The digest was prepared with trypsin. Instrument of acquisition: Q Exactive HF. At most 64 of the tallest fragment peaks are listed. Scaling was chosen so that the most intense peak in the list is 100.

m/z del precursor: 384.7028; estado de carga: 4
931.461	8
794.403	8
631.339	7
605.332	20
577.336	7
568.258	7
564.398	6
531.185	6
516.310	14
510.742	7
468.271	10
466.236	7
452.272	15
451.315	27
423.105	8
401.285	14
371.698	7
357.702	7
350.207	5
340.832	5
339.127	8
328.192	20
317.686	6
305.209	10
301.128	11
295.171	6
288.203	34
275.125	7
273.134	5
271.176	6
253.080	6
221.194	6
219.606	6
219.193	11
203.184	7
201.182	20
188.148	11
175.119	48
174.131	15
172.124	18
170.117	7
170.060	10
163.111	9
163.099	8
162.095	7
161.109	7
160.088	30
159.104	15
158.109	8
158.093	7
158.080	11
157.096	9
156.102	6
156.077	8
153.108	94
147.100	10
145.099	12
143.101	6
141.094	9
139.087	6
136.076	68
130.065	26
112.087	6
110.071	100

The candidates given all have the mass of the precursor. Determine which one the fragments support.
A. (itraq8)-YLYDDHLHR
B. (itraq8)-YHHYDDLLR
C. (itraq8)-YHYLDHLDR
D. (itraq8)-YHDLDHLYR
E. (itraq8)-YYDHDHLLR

B ((itraq8)-YHHYDDLLR).

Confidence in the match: 99%
Peak labels: 175.119: y1 | 288.203: y2 | 401.285: y3 | 516.310: y4 | 631.339: y5 | 794.403: y6 | 931.461: y7 | 466.236: y7^2+ | 468.271: b1 | 605.332: b2 | 371.698: b3^2+ | 510.742: b5^2+ | 340.832: b5^3+ | 568.258: b6^2+ | 158.093: y1-17 | 271.176: y2-17 | 577.336: a2 | 273.134: int. HY-28 | 275.125: int. HH | 301.128: int. HY | 531.185: int. HYDD | 110.071: imm(H) | 112.087: imm(R-17) | 136.076: imm(Y)